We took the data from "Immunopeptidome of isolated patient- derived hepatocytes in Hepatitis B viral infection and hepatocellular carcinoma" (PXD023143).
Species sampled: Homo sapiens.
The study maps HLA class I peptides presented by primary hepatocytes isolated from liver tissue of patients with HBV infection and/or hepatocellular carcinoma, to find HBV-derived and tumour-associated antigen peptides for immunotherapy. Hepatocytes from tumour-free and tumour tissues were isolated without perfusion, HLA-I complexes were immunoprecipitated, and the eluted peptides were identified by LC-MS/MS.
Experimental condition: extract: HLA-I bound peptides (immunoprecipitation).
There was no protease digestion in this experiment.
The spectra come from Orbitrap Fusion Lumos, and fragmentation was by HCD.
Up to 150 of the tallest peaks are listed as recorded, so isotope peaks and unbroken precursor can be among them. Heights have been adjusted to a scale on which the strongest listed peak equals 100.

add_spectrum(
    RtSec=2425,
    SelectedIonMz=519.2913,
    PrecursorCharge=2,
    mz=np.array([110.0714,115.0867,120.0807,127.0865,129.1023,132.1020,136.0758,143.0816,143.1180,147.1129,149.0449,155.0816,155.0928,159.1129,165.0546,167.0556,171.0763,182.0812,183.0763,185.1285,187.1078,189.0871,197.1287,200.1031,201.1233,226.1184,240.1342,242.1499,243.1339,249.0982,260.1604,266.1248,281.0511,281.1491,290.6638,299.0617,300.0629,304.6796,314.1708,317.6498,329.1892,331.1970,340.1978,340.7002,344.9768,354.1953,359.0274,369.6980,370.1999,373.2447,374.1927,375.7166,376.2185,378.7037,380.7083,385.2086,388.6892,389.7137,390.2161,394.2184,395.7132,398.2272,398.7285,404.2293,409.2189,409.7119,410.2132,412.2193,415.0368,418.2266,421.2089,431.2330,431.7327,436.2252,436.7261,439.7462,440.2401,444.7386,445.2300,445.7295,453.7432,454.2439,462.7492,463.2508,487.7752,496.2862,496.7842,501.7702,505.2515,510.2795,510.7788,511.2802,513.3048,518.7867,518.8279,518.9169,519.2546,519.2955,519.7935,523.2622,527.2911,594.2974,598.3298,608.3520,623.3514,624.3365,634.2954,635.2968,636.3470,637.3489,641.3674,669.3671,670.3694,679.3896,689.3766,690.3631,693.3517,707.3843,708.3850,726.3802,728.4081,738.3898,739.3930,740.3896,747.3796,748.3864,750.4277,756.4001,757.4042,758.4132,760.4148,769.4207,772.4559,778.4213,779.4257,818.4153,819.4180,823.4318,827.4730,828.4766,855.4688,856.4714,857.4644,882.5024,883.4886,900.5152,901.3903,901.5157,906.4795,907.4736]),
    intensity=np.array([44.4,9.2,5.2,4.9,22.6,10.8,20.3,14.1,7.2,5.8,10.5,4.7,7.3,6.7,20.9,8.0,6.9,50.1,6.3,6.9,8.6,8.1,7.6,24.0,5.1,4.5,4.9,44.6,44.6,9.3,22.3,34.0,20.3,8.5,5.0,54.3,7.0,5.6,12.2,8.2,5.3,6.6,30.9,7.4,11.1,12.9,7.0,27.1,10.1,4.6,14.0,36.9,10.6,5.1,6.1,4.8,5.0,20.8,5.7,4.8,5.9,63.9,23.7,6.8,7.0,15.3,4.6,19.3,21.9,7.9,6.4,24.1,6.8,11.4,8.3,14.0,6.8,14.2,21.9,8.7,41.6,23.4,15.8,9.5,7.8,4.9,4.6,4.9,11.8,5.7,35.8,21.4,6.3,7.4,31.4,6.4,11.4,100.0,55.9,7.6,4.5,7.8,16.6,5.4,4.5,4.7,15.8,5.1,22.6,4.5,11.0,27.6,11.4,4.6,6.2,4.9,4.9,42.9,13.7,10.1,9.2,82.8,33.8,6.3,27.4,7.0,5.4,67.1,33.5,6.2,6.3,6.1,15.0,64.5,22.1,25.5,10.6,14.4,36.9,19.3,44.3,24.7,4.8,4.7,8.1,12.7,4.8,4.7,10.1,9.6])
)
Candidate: HQKELAAQL (99%)
Modifications: none
Molecular formula: C45H76N14O14
Theoretical neutral mass: 1036.5665 Da
Cleavages seen: 8 of 8
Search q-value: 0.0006
From protein: FACT complex subunit SPT16 (SUPT16H, Q9Y5B9)
Peak identities: b7 = 778.4213, y2-NH3 = 243.1339, y2-H2O = 242.1499, imm. H = 110.0714, b6 = 707.3843, b8^2 = 453.7432, precursor-NH3^2 = 510.7788, b2 = 266.1248, b8^2 M+1 = 454.2439, b5 = 636.3470, y2 = 260.1604, b7 M+1 = 779.4257, b8-NH3^2 = 445.2300, precursor-NH3^2 M+1 = 511.2802, b7^2 = 389.7137, y7 = 772.4559, b8-H2O^2 = 444.7386, b6 M+1 = 708.3850, b6^2 = 354.1953, y8 = 900.5152, y3-NH3 = 314.1708, b4-H2O = 505.2515, y1 = 132.1020, b8 = 906.4795, b2-NH3 = 249.0982, b8-NH3^2 M+1 = 445.7295, y8-NH3 = 883.4886, b4 = 523.2622, y3 = 331.1970, b7-H2O = 760.4148, b6-H2O = 689.3766, b7-H2O^2 = 380.7083, b7^2 M+1 = 390.2161, a7 = 750.4277, a5 = 608.3520, b6-NH3 = 690.3631, b3 = 394.2184, y4-NH3 = 385.2086, y8 M+1 = 901.5157, y8-H2O = 882.5024, a6 = 679.3896, b5 M+1 = 637.3489